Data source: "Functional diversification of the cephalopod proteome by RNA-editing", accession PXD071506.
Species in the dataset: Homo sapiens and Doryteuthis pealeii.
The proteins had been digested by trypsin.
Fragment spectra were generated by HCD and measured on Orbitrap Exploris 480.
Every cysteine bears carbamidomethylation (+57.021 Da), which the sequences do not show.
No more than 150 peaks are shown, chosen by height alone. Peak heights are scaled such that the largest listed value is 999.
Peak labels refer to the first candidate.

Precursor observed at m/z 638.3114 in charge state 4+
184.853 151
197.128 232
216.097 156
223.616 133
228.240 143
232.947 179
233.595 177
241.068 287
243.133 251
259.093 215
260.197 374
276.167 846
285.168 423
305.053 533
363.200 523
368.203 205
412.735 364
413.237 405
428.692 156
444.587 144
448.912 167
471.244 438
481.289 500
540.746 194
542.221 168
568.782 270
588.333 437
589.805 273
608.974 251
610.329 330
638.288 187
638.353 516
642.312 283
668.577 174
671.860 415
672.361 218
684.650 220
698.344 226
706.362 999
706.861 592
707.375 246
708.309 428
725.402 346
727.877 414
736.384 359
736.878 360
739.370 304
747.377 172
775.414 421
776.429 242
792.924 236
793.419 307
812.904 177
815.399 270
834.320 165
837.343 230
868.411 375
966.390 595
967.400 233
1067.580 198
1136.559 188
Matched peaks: 233.60 b(3)++ | 243.13 LE internal | 259.09 EE internal | 260.20 y(2) | 285.17 b(2) | 363.20 y(6)++ | 368.20 b(3)-H3PO4 | 412.74 y(7)++ | 481.29 b(4)-H3PO4 | 588.33 y(5) | 589.81 y(10)-NH3++ | 610.33 b(5)-H3PO4 | 671.86 y(11)++ | 672.36 y(11)++ M+1 | 707.38 y(6)-H2O | 708.31 b(5) | 725.40 y(6) | 727.88 y(12)-NH3++ | 736.38 y(12)++ | 739.37 b(6)-H3PO4 | 792.92 y(13)++ | 793.42 y(13)++ M+1 | 837.34 b(6) | 868.41 b(7)-H3PO4 | 966.39 b(7) | 967.40 b(7) M+1 | 1067.58 y(9)
Call: RQT(+79.97)LEEELEFQKDVHAQELK
Estimated probability: 99%
PTMs: phosphorylation on T3; Precursor error: +0.1 ppm; Intensity explained: 47%; Bond coverage: 12 of 19; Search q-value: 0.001; Precursor neutral mass: 2549.216 Da; Order not fixed by the main ion series: R1-Q2, L4-E5, F10-Q11, K12-D13, A16-E18, L19-K20